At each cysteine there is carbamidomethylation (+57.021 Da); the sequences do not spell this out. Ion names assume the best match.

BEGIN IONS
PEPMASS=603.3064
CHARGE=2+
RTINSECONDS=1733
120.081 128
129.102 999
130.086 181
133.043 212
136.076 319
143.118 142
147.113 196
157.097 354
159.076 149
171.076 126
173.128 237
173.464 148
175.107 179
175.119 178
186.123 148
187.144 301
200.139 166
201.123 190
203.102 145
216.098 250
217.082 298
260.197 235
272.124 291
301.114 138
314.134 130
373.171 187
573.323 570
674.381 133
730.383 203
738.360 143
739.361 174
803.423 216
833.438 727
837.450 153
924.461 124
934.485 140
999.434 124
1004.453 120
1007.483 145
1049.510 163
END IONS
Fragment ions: 147.113 y1+ +K, 260.197 y2+ +I, 573.323 y5+ +PTD, 833.438 y7+ +PY, 934.485 y8+ +T, 1049.510 y9+ +D, 157.097 b2+ +GV, 272.124 b3+ +D, 373.171 b4+ +T, 130.086 y1-NH3+, 129.102 a2+, 217.082 int. DT, 314.134 int. DTP, 136.076 immonium Y
Putative peptide: GVDTPYPTDIK
Confidence in the match: 99%
Other candidates: none in contention
Mods: none; Precursor mass error: +0.6 ppm; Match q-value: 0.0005; Observed mass: 1204.598 Da

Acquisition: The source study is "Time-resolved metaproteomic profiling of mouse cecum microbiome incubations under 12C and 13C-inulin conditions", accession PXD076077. Enzyme: trypsin. These are HCD spectra acquired on Orbitrap Fusion.